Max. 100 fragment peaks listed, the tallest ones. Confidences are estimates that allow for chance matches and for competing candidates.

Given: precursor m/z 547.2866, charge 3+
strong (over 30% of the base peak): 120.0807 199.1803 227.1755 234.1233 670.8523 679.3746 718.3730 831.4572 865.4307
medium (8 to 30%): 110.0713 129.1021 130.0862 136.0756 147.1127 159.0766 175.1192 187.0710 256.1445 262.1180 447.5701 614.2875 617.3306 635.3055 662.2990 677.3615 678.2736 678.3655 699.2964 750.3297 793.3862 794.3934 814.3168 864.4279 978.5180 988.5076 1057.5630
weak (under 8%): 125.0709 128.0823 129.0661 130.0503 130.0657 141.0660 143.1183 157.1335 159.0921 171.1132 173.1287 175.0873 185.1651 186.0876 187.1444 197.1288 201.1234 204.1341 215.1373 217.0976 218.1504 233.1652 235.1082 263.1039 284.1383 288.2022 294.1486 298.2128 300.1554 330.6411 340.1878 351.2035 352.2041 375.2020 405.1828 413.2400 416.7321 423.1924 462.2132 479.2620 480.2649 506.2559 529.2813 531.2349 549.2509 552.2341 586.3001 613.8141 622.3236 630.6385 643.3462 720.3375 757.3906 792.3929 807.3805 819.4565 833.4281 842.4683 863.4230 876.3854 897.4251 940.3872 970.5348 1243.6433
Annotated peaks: {"y(1)-H2O": 129.1021, "y(1)-NH3": 130.0862, "y(1)": 147.1127, "a(2)": 159.0766, "Imm-W": 159.0921, "b(2)": 187.0710, "y(2)-NH3": 201.1234, "y(2)": 218.1504, "b(3)": 300.1554, "y(11)+++": 447.5701, "y(9)++": 529.2813, "y(10)-NH3++": 613.8141, "y(10)++": 622.3236, "y(11)++": 670.8523, "y(7)": 842.4683, "y(8)": 970.5348, "y(9)": 1057.5630, "y(10)": 1243.6433}
Peptide candidates:
* GEIPWSQELRPEAK [90%]
Precursor mass error: +0.9 ppm; Bonds covered: 8 of 13; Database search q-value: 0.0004; Measured neutral mass: 1638.838 Da

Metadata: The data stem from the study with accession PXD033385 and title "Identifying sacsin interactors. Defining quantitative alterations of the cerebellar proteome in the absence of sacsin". Organisms in this study: Homo sapiens and Mus musculus. Conditions of this sample: strain: C57BL/6; material: cerebellum; genotype: Sacs knockout; extract: whole tissue lysate (8 M urea); method: Orbitrap Exploris 480. The peptides result from digestion with trypsin. The spectra were recorded with HCD fragmentation.